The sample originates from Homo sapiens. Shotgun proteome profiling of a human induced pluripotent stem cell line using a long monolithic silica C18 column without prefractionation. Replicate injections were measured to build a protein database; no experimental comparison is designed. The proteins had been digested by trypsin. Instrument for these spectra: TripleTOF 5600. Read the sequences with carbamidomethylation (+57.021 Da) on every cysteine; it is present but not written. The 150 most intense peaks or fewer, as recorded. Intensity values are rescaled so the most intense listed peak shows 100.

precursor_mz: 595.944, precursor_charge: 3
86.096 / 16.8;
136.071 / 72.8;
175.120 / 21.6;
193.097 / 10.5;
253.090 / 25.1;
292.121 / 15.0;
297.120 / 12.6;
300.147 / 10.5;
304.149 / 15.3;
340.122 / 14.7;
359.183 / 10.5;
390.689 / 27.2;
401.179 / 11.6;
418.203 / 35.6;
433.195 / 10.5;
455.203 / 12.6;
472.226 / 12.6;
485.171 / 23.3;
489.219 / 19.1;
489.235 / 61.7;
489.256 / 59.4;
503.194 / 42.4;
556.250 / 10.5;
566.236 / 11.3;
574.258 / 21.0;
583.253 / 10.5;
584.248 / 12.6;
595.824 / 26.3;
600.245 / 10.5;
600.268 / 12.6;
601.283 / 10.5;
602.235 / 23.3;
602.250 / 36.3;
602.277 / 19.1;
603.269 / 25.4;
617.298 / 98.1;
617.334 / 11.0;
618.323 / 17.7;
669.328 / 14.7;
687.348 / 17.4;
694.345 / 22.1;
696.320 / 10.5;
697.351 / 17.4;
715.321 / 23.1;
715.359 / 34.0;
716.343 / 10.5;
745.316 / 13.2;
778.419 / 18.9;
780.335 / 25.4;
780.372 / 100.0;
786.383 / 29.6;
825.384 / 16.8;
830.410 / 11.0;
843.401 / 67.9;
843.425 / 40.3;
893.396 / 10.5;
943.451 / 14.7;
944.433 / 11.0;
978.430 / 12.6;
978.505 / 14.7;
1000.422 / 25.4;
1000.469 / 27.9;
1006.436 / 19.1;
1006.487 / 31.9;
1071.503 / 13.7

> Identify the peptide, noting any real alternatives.
1. DHSYVIAGYYQANER (prob. 99%)

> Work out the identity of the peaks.
y1: 175.120
y3: 418.203
y4: 489.235
y5: 617.298
y6: 780.372
y6++: 390.689
y7++: 472.226
y8: 1000.469
y9: 1071.503
b2: 253.090
b3: 340.122
b4: 503.194
b5: 602.250
b7: 786.383
b8: 843.401
b9: 1006.487
y3-NH3: 401.179
y5-NH3: 600.268
y5-H2O++: 300.147
b4-H2O: 485.171
b5-H2O: 584.248
b8-H2O: 825.384
immonium L/I: 86.096

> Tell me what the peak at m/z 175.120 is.
The ion y1 gives the peak at m/z 175.120; it corresponds to the last residue (R), charge 1+.